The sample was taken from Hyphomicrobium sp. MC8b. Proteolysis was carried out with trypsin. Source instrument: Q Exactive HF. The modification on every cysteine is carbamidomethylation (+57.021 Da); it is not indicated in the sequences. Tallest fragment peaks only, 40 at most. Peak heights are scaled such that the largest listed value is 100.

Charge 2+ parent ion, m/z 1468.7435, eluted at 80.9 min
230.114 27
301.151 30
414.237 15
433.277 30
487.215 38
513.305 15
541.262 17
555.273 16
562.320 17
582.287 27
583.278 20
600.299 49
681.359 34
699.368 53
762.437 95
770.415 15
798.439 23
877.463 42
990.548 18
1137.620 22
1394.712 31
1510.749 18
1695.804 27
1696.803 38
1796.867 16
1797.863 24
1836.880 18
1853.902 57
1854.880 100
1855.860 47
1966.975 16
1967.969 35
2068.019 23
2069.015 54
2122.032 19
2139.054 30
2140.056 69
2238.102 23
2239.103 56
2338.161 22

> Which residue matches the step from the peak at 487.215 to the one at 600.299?
The observed gap, 113.084, agrees with the residue mass of leucine or isoleucine (L/I), 113.084.

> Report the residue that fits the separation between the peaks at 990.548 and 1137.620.
The gap comes to 147.072. The residue that fits is phenylalanine (F), residue mass 147.068.

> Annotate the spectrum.
* 230.11 = internal-TQ
* 301.15 = internal-TQA
* 414.24 = internal-TQAL
* 433.28 = y4
* 487.22 = b5
* 562.32 = y5
* 582.29 = b6-H2O
* 583.28 = b6-NH3
* 600.30 = b6
* 681.36 = b7-H2O
* 699.37 = b7
* 762.44 = y7
* 798.44 = b8
* 877.46 = y8
* 990.55 = y9
* 1137.62 = y10
* 1394.71 = y12
* 1695.80 = y15
* 1696.80 = y15 M+1
* 1796.87 = y16
* 1797.86 = y16 M+1
* 1836.88 = y17-NH3
* 1853.90 = y17
* 1966.98 = y18
* 1967.97 = y18 M+1
* 2068.02 = y19
* 2069.02 = y19 M+1
* 2122.03 = y20-NH3
* 2139.05 = y20
* 2140.06 = y20 M+1
* 2238.10 = y21
* 2239.10 = y21 M+1

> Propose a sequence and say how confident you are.
GETQALVVATLGTGEDEQFIDSLEGTKK
Conf.: almost certain
Runners-up: -

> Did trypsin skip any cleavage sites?
1 left uncut: after K27.